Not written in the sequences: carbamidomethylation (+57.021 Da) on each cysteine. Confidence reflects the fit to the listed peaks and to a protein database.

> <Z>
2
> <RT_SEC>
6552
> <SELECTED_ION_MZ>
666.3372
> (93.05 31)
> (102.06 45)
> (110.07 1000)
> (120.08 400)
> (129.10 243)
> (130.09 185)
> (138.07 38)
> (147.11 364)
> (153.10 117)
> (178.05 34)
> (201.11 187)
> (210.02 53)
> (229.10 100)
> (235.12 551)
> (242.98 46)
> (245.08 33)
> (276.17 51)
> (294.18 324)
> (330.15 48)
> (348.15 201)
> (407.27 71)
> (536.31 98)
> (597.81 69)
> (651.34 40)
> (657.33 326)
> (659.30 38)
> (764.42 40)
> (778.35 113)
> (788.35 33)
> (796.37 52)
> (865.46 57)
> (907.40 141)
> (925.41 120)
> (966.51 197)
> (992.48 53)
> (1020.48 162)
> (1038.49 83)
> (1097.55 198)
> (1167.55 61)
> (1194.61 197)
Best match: HPMTTLDELFK - 99%
Chemical formula: C60H94N14O18S
Monoisotopic mass: 1330.6591 Da
Protein match: pyruvate dehydrogenase (acetyl-transferring) (LtaPh_1813400, A0A640KF87)
Fragment matches: y1 at 147.11, y2 at 294.18, y3 at 407.27, y4 at 536.31, y5 at 651.34, y6 at 764.42, y7 at 865.46, y8 at 966.51, y9 at 1097.55, y10 at 1194.61, y10++ at 597.81, b2 at 235.12, b7 at 796.37, b8 at 925.41, b9 at 1038.49, y1-H2O at 129.10, y1-NH3 at 130.09, y2-H2O at 276.17, b3-H2O at 348.15, b7-H2O at 778.35, b8-H2O at 907.40, b9-H2O at 1020.48, b10-H2O at 1167.55, parent-H2O++ at 657.33, internal PM-CO at 201.11, internal PM at 229.10, internal DE at 245.08, internal PMT at 330.15, internal PMTTLD at 659.30, imm. E at 102.06, imm. H at 110.07, imm. F at 120.08

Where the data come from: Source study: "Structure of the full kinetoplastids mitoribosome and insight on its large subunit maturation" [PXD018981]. The study covers Leishmania tarentolae and Trypanosoma cruzi cruzi. The protease here was trypsin. MS instrument: Q Exactive.